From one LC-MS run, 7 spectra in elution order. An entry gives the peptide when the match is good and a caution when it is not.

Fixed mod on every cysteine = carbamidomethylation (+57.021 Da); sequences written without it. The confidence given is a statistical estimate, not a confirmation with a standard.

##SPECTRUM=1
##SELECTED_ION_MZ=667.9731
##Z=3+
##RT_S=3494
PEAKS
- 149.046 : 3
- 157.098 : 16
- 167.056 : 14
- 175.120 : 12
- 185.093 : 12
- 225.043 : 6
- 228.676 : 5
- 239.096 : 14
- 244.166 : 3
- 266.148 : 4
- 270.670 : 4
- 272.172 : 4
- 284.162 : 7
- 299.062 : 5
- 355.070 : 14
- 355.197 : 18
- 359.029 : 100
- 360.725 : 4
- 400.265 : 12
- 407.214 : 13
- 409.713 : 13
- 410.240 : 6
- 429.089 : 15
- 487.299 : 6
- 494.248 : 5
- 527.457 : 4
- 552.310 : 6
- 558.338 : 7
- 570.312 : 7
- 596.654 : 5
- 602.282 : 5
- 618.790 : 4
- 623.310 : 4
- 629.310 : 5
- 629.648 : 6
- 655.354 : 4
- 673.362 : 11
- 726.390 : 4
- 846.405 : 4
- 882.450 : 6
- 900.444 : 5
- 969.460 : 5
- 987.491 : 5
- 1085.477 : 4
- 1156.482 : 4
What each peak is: 157.10 (a2), 175.12 (y1), 185.09 (b2), 266.15 (b3-H2O), 270.67 (y5-H2O^2+), 284.16 (b3), 355.20 (b4), 400.27 (y3), 407.21 (y8-H3PO4^2+), 410.24 (b9-H3PO4^2+), 487.30 (y4), 494.25 (y10-H3PO4^2+), 552.31 (b6-H3PO4), 558.34 (y5), 655.35 (y6-H2O), 673.36 (y6), 726.39 (y7-H2O), 846.41 (b8), 900.44 (y9-H3PO4), 987.49 (y10-H3PO4), 1085.48 (y10), 1156.48 (y11)
Best match: SPVAKS[Phospho]PVASSS[Phospho]ADASPKR, 70% / SPVAKS[Phospho]PVASS[Phospho]SADASPKR, 20%

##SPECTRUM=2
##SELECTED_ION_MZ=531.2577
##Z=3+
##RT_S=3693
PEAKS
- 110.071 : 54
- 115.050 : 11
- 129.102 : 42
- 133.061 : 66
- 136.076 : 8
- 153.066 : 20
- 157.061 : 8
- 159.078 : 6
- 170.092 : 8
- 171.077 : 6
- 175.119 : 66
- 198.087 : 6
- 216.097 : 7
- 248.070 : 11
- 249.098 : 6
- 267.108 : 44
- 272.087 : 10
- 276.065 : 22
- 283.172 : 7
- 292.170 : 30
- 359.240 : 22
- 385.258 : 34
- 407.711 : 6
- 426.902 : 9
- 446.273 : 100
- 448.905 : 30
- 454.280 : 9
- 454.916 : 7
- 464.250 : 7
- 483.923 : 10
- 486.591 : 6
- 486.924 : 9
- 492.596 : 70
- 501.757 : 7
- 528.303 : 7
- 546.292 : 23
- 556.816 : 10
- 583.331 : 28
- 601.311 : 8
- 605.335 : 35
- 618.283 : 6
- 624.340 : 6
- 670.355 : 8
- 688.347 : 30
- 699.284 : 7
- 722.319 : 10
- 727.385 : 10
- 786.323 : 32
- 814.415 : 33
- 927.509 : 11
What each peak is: 110.07 (Imm-H), 115.05 (b2), 159.08 (int. GT), 175.12 (y1), 198.09 (b3-H2O), 216.10 (b3), 292.17 (y5^2+), 359.24 (y3), 407.71 (y8^2+), 446.27 (y4), 464.25 (y9^2+), 528.30 (y10^2+), 556.82 (y11^2+), 583.33 (y5), 605.34 (y12^2+), 670.36 (y6), 727.39 (y7), 814.42 (y8), 927.51 (y9)
Best match: GGTS[Phospho]PGKLSGSHSAIR, 90% / GGT[Phospho]SPGKLSGSHSAIR, 5%

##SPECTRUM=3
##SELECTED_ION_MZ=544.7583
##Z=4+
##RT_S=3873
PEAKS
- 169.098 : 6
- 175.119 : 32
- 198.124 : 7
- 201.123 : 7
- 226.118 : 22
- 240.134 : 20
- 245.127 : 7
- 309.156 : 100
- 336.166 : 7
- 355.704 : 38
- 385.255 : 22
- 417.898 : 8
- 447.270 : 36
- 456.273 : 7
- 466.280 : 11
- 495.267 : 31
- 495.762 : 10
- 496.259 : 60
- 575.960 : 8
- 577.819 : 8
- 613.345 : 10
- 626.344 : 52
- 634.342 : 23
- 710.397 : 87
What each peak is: 175.12 (y1), 355.70 (y5^2+), 417.90 (y10^3+), 466.28 (y3), 577.82 (y9^2+), 613.35 (y4), 626.34 (y10^2+), 710.40 (y5)
Best match: QGS[Phospho]VDDDKPSTQKPFYKR, 90%

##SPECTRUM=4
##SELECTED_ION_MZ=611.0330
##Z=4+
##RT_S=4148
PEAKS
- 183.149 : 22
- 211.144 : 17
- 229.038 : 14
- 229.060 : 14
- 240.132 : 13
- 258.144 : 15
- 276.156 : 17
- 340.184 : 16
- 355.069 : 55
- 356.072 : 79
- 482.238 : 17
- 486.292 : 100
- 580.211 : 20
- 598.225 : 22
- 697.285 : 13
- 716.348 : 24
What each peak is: 183.15 (int. IP-CO), 211.14 (int. IP), 258.14 (y2-H2O), 276.16 (y2), 340.18 (int. PIE), 486.29 (y4), 580.21 (b5-H2O), 598.23 (b5), 716.35 (y12^2+)
Best match: KTS[Phospho]NSVANQDDNDHHVIPIEK, 40% / KT[Phospho]SNSVANQDDNDHHVIPIEK, 30% / KTSNS[Phospho]VANQDDNDHHVIPIEK, 15%

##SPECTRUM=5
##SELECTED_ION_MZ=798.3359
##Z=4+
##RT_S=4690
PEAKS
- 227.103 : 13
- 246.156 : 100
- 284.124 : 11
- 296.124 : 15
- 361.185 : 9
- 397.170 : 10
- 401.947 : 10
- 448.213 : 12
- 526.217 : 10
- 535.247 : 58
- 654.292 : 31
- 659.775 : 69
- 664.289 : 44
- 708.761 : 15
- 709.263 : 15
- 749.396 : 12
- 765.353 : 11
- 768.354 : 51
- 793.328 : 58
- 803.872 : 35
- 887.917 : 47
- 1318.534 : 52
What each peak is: 227.10 (int. PE), 246.16 (y2), 284.12 (int. DAP), 361.19 (y3), 397.17 (y7^2+), 448.21 (y4), 535.25 (y5), 654.29 (b12^2+), 659.78 (y12-H3PO4^2+), 664.29 (y6), 708.76 (y12^2+), 709.26 (y12^2+ 13C), 749.40 (b7), 768.35 (b14^2+), 793.33 (y7), 803.87 (b15^2+), 887.92 (b17^2+), 1318.53 (y12-H3PO4)
Best match: HKDGTPIQDGEEIDAPAPES[Phospho]TEEESSDAR, 60% / HKDGTPIQDGEEIDAPAPEST[Phospho]EEESSDAR, 25%

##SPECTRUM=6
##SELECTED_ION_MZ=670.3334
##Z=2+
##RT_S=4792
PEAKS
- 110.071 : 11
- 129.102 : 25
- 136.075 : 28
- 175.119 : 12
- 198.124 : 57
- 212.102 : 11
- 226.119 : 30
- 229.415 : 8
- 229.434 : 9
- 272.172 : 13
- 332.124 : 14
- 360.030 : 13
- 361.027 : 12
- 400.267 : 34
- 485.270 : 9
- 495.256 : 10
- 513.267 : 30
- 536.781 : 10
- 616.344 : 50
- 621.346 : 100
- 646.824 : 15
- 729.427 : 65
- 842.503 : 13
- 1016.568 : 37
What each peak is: 175.12 (y1), 226.12 (b3-H3PO4), 272.17 (y2), 400.27 (y3), 513.27 (b6-H3PO4), 616.34 (y5), 621.35 (prec-H3PO4^2+), 729.43 (y6), 842.50 (y7), 1016.57 (y9)
Best match: GS[Phospho]VSSLITDKPR, 90%

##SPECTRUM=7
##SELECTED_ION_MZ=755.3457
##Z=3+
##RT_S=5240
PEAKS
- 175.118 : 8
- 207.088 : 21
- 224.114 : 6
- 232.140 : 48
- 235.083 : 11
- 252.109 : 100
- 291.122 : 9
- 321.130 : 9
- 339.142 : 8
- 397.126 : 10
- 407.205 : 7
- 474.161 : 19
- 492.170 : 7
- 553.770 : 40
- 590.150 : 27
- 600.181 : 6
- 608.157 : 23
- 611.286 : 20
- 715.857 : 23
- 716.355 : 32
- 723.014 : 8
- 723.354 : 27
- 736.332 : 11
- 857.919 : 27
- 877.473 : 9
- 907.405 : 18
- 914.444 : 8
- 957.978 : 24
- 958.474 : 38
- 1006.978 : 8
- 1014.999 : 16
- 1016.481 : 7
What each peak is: 175.12 (y1), 224.11 (a2), 232.14 (y2), 235.08 (b2-NH3), 252.11 (b2), 321.13 (b3-H2O), 339.14 (b3), 553.77 (y9^2+), 715.86 (y12^2+), 716.36 (y12^2+ 13C), 723.35 (b14-H3PO4^2+), 736.33 (b8-H3PO4), 857.92 (y16-H3PO4^2+), 877.47 (y7), 957.98 (y18-H3PO4^2+), 958.47 (y18-H3PO4^2+ 13C), 1015.00 (y19-H3PO4^2+)
Best match: HNSISAGS[Phospho]PLNNDRNVFEGR, 75% / HNSIS[Phospho]AGSPLNNDRNVFEGR, 20%

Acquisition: Biological source: Caenorhabditis elegans. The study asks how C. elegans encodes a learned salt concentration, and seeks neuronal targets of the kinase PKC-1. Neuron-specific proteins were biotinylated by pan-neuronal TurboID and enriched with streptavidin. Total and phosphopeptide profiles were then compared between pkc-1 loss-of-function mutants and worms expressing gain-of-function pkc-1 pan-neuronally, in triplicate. Young adult worms sonicated in PTS buffer; biotinylated proteins enriched on streptavidin agarose; reduced, alkylated, trypsin digested, detergent removed, C18 desalted. Sample details: material: whole animals, neuronal proteins labelled by TurboID; genotype: pan-neuronal pkc-1(A160E) gain of function; pan-neuronal TurboID; time: young adult; extract: streptavidin-enriched proteins, phosphopeptides. Proteins were cut into peptides with trypsin. Instrument: Q Exactive HF; fragmentation: HCD.